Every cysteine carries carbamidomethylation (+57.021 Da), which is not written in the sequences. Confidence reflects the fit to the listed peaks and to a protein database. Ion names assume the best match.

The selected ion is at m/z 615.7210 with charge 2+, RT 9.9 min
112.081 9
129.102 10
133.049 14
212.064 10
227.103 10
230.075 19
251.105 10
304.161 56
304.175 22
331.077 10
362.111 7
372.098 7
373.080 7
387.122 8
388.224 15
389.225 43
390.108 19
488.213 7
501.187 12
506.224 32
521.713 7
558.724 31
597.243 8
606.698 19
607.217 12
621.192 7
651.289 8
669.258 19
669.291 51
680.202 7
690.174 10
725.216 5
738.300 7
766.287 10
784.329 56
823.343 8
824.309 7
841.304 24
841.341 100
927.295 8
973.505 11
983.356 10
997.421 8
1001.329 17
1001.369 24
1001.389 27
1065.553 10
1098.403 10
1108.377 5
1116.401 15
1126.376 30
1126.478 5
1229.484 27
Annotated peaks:
mz,ion
304.16,y2
506.22,y4
669.29,y5
784.33,y6
841.34,y7
1001.37,y8
501.19,y8^2
1116.40,y9
230.08,b2
390.11,b3
725.22,b6
927.30,b8
488.21,y4-H2O
651.29,y5-H2O
766.29,y6-H2O
824.31,y7-NH3
983.36,y8-H2O
1098.40,y9-H2O
212.06,b2-H2O
372.10,b3-H2O
373.08,b3-NH3
362.11,a3
607.22,prec-NH3^2
251.11,YS internal
Best match: NDCGDYSDER
Confidence: secure, 99%
Next best: n/a
PTMs: only the fixed ones
Calculated mass: 1229.4255 Da
Precursor mass error: +1.6 ppm
Explained intensity: 54%
Cleavages seen: 7 of 9
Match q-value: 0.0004
Precursor neutral mass: 1229.427 Da

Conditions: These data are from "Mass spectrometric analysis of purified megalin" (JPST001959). Organism: Rattus rattus. Experimental condition: extract: purified megalin with co-purified proteins. The digesting enzyme was trypsin. Spectrometer: TripleTOF 5600.